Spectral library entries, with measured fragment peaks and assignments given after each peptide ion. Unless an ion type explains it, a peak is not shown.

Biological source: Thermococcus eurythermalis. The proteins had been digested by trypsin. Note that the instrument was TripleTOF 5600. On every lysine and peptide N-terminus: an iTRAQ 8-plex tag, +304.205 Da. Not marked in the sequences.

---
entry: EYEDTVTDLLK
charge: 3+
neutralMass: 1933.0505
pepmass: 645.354
peaks:
- [136.075, 0.198, "Imm-Y"]
- [305.211, 0.170, "intact tag"]
- [388.247, 0.203, "y4-NH3 2+"]
- [406.261, 0.199, "a1"]
- [434.253, 0.488, "b1"]
- [451.317, 1.000, "y1"]
- [564.401, 0.631, "y2"]
- [597.321, 0.218, "b2"]
- [677.480, 0.130, "y3"]
- [726.365, 0.139, "b3"]
- [841.389, 0.353, "b4"]
- [893.553, 0.130, "y5"]
- [924.434, 0.096, "b5-H2O"]
- [942.440, 0.131, "b5"]
Est. probability: 99%

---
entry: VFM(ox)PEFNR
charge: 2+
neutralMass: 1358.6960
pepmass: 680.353
peaks:
- [158.090, 0.057, "y1-NH3"]
- [175.118, 0.189, "y1"]
- [272.134, 0.104, "y2-NH3"]
- [374.172, 0.066, "int. PEF"]
- [376.286, 0.183, "a1"]
- [404.277, 0.910, "b1"]
- [419.206, 0.114, "y3-NH3"]
- [436.228, 0.220, "y3"]
- [551.346, 0.237, "b2"]
- [645.291, 0.083, "y5-NH3"]
- [662.324, 0.558, "y5"]
- [698.387, 0.108, "b3"]
- [860.477, 0.108, "b5-CH4SO"]
- [956.433, 0.365, "y7"]
- [1359.703, 1.000, "precursor"]
Est. probability: 99%

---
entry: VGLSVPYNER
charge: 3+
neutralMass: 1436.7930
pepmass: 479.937
peaks:
- [112.086, 0.054, "Imm-R-NH3"]
- [136.074, 0.294, "Imm-Y"]
- [175.117, 0.140, "y1"]
- [244.092, 0.048, "int. NE"]
- [261.124, 0.060, "int. PY"]
- [305.211, 0.218, "intact tag"]
- [375.168, 0.054, "int. PYN"]
- [376.281, 0.048, "a1"]
- [401.179, 0.104, "y3-NH3"]
- [404.279, 0.486, "b1"]
- [418.202, 0.109, "y3"]
- [461.298, 0.466, "b2"]
- [546.391, 0.083, "a3"]
- [574.390, 0.157, "b3"]
- [581.271, 0.274, "y4"]
- [633.417, 0.064, "a4"]
- [643.402, 0.360, "b4-H2O"]
- [661.297, 0.099, "y5-NH3"]
- [661.422, 0.157, "b4"]
- [678.320, 1.000, "y5"]
- [959.505, 0.048, "y8-H2O"]
Est. probability: 99%

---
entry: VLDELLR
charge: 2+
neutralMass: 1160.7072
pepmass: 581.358
peaks:
- [175.118, 0.951, "y1"]
- [271.172, 0.367, "y2-NH3"]
- [288.204, 0.199, "y2"]
- [358.160, 0.178, "int. LDE"]
- [384.264, 0.220, "y3-NH3"]
- [401.282, 0.473, "y3"]
- [404.278, 0.955, "b1"]
- [517.357, 0.263, "b2"]
- [530.330, 1.000, "y4"]
- [632.396, 0.410, "b3"]
- [645.361, 0.388, "y5"]
- [743.435, 0.366, "b4-H2O"]
- [758.454, 0.623, "y6"]
- [761.431, 0.517, "b4"]
Est. probability: 99%